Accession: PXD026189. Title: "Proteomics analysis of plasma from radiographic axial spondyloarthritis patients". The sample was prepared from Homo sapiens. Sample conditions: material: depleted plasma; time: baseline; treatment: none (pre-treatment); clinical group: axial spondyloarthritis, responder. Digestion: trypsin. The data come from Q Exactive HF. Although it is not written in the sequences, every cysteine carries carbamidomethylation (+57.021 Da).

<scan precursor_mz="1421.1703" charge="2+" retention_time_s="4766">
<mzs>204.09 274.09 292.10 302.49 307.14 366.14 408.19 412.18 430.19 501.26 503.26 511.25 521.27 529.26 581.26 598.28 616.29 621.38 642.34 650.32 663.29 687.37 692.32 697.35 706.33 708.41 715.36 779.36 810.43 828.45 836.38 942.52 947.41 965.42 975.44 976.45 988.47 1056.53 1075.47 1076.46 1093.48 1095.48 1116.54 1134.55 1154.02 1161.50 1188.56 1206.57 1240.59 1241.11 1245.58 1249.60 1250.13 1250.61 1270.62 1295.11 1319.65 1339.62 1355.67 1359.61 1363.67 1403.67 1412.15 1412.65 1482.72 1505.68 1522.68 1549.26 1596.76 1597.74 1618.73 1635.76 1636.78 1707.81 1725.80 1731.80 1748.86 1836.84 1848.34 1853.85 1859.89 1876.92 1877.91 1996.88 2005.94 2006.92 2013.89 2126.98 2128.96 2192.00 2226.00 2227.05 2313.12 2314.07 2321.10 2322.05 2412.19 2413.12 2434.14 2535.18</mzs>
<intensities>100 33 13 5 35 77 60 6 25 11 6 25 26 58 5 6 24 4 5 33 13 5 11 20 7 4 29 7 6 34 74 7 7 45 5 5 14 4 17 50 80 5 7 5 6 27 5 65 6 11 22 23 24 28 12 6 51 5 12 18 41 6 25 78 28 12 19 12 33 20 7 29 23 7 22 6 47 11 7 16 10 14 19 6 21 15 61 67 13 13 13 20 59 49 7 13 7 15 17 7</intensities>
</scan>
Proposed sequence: DGEKVSVLCQENYLIQEGEEITCK 99%
Modified residues: only the fixed ones
Molecular formula: C119H193N31O45S2
Matched intensity: 67%
Cleavages seen: 21 of 23
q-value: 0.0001
Protein match: Complement factor H (CFH, P08603)
Residues: 831-854
Organism: Homo sapiens
Neutral mass: 2840.326 Da
Order not fixed by the main ion series: G2-E3, C23-K24
Peak assignments:
* 1093.48 = y9
* 1412.65 = precursor-NH3 2+
* 836.38 = y7
* 2126.98 = y17
* 1206.57 = y10
* 2013.89 = y16
* 408.19 = y3
* 529.26 = b5
* 1319.65 = y11
* 1076.46 = y9-NH3
* 1748.86 = b15
* 965.42 = y8
* 1363.67 = y23 2+
* 307.14 = y2
* 828.45 = b8
* 1596.76 = y13
* 650.32 = y5
* 715.36 = b7
* 1635.76 = b14
* 1482.72 = y12
* 521.27 = y4
* 511.25 = b5-H2O
* 1412.15 = precursor-H2O 2+
* 430.19 = b4
* 616.29 = b6
* 1245.58 = b11
* 1725.80 = y14
* 2005.94 = b17
* 697.35 = b7-H2O
* 1522.68 = b13
* 1877.91 = b16 M+1
* 1359.61 = b12
* 2434.14 = b21
* 1075.47 = y9-H2O
* 1853.85 = y15
* 988.47 = b9
* 1876.92 = b16
* 2192.00 = b19
* 1270.62 = y21 2+
* 1505.68 = b13-NH3
* 1836.84 = y15-NH3
* 501.26 = a5
* 1859.89 = b16-NH3
* 947.41 = y8-H2O
* 1116.54 = b10
* 779.36 = y6
* 2535.18 = b22
* 1618.73 = b14-NH3
* 1707.81 = y14-H2O
* 1996.88 = y16-NH3
* 1731.80 = b15-NH3
* 412.18 = b4-H2O
* 503.26 = y4-H2O
* 598.28 = b6-H2O
* 810.43 = b8-H2O
* 1188.56 = y10-H2O